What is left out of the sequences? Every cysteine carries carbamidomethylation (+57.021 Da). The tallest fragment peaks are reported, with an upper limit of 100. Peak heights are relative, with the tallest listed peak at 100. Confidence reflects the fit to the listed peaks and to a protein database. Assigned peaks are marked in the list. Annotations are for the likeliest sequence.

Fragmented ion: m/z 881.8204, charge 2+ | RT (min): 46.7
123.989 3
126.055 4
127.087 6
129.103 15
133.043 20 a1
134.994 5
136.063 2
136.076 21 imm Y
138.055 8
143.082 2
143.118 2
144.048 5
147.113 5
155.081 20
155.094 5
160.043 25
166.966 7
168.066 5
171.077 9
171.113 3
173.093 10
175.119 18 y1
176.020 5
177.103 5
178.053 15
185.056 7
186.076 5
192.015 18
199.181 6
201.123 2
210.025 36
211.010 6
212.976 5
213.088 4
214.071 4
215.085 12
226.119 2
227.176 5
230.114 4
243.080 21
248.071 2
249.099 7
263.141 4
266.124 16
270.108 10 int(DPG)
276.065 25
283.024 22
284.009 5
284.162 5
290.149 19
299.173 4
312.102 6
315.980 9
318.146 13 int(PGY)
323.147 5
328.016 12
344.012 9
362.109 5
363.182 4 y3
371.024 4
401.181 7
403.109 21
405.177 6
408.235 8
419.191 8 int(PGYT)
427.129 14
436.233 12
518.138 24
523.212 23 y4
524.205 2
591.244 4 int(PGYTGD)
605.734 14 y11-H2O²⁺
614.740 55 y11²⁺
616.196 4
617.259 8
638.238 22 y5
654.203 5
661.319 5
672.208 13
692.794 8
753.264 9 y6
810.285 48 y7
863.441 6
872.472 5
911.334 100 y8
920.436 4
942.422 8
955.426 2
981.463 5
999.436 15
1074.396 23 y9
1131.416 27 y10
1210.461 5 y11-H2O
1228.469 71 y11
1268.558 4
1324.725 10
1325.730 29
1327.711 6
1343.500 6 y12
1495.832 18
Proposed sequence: CVCDPGYTGDDCGMR
Confidence: secure
Runners-up: none close
Modifications: only the fixed ones
Calculated monoisotopic mass: 1761.6215 Da
Mass error: +2.7 ppm
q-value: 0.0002
Protein: Tenascin-X (TNXB, P22105)
Location: 264-278
Organism: Homo sapiens
Measured neutral mass: 1761.626 Da
Order not shown by the fragments: C1-C3, G13-M14

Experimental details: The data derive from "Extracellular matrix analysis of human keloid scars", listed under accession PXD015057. The biological source of the sample is Homo sapiens. Conditions of this sample: material: dermis (de-epithelialized skin); extract: 0.5 M sodium chloride (loosely bound ECM fraction). Digestion was done with trypsin. Data were collected on Q Exactive.